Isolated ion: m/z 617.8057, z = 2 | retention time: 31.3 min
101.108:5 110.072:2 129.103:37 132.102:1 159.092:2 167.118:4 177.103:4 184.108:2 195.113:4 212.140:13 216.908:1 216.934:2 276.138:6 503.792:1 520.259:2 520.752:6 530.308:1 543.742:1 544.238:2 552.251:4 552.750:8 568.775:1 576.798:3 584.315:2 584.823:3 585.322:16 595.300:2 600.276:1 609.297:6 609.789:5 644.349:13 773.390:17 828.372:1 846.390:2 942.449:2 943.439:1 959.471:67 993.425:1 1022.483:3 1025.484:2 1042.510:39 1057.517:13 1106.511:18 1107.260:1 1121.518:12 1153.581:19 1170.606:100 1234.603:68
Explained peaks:
132.102,y1 +L
530.308,y4 +RQN
644.349,y5 +N
773.390,y6 +E
959.471,y7 +W
1106.511,y8 +M[+15.9949]
276.138,b2 +KM[+15.9949]
552.251,b8 2+
942.449,y7-NH3
1042.510,y8-CH4SO
212.140,b2-CH4SO
543.742,b8-NH3 2+
101.108,a1
609.297,prec-NH3 2+
1234.603,prec
159.092,imm(W)
Likeliest peptide: KM[+15.9949]WENRQNL [99%]
Chemical formula: C52H83N17O16S; Monoisotopic mass: 1233.5924 Da; Share of listed intensity explained: 50%; Organism: Homo sapiens; Measured neutral mass: 1233.597 Da; Order not fixed by the main ion series: R6-N8

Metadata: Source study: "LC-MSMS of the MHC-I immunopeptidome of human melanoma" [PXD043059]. The analysed material came from Homo sapiens. Sample conditions: extract: MHC class I immunoprecipitated peptides. No protease was used to prepare these peptides. Data were collected on orbitrap.